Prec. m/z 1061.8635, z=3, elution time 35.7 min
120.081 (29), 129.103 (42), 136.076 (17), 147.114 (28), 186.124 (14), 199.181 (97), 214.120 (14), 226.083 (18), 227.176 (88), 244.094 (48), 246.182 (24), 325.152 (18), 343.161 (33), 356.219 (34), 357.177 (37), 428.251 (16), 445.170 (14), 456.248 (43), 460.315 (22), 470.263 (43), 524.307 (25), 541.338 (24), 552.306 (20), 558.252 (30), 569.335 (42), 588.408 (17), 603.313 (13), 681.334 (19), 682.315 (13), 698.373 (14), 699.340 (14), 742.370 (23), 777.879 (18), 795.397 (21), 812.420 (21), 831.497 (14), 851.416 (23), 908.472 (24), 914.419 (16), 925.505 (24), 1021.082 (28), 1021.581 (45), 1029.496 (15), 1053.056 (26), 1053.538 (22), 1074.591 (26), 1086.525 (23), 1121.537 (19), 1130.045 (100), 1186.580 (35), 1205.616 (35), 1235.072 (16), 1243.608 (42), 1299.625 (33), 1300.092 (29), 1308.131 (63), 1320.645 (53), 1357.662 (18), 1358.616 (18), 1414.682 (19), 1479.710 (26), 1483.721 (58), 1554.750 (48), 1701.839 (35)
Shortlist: {"ILENVENISNENLFAYDMNENEKTIVK": "confident"}
Modified residues: none
Formula: C138H219N35O49S
Share of listed intensity explained: 83%
Bonds covered: 20 of 26
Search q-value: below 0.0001
Organism: Methanococcus maripaludis
Neutral mass: 3182.569 Da
Annotation: 120.08 F immonium, 129.10 y1-H2O, 136.08 Y immonium, 147.11 y1, 186.12 int(NV-CO), 199.18 a2, 214.12 int(NV), 226.08 int(EN-H2O), 227.18 b2, 244.09 int(EN), 246.18 y2, 325.15 int(ENV-H2O), 343.16 int(ENV), 356.22 b3, 357.18 int(LEN), 445.17 int(SNEN), 456.25 int(LENV), 460.32 y4, 470.26 b4, 541.34 a5, 552.31 b5-NH3, 569.34 b5, 588.41 y5, 603.31 y10(2+), 698.37 b6, 742.37 y12(2+), 777.88 y13(2+), 795.40 b7-NH3, 812.42 b7, 831.50 y7, 851.42 y14(2+), 908.47 b8-NH3, 925.51 b8, 1029.50 y17(2+), 1074.59 y9, 1086.53 y18(2+), 1121.54 y19-NH3(2+), 1130.05 y19(2+), 1186.58 y20(2+), 1205.62 y10, 1235.07 y21-NH3(2+), 1243.61 y21(2+), 1299.63 y22-NH3(2+), 1308.13 y22(2+), 1320.65 y11, 1357.66 y23(2+), 1414.68 y24(2+), 1483.72 y12, 1554.75 y13, 1701.84 y14

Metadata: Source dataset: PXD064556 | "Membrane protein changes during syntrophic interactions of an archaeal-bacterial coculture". Species in the dataset: Nitratidesulfovibrio vulgaris str. Hildenborough and Methanococcus maripaludis S2. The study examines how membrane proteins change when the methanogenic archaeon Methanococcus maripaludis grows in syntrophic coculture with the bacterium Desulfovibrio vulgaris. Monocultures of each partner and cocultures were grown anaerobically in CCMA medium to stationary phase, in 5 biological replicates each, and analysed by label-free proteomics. Recorded for this sample: material: whole cells; medium: CCMA medium, anaerobic, 37 °C; time: stationary phase. The sample was digested using trypsin. These are HCD spectra acquired on Orbitrap Exploris 480.